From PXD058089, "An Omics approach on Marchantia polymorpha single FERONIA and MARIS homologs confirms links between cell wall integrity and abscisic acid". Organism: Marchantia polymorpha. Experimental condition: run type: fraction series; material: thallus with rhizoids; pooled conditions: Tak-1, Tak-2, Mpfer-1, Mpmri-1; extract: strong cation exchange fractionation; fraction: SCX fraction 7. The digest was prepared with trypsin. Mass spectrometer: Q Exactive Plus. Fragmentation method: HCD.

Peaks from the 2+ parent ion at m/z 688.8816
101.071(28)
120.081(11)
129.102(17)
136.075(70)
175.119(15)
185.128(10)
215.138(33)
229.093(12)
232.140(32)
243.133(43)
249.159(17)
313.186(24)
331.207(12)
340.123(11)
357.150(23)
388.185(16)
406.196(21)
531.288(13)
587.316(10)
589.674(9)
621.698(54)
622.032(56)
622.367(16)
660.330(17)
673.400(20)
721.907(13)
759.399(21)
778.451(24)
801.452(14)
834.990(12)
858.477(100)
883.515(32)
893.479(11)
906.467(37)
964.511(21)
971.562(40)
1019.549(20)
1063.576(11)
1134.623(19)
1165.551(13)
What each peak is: imm Q at 101.07, imm Y at 136.08, y1 at 175.12, a2 at 215.14, y2 at 232.14, b2 at 243.13, y3 at 331.21, b3-H2O at 388.19, b3 at 406.20, y6 at 673.40, y7 at 801.45, y8 at 858.48, y9 at 971.56, y10 at 1134.62
Candidates, best first:
1. ELYLGQTQLVGR: 99%
Bond coverage: 8 of 11
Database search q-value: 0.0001
Species: Marchantia polymorpha
Observed mass: 1375.749 Da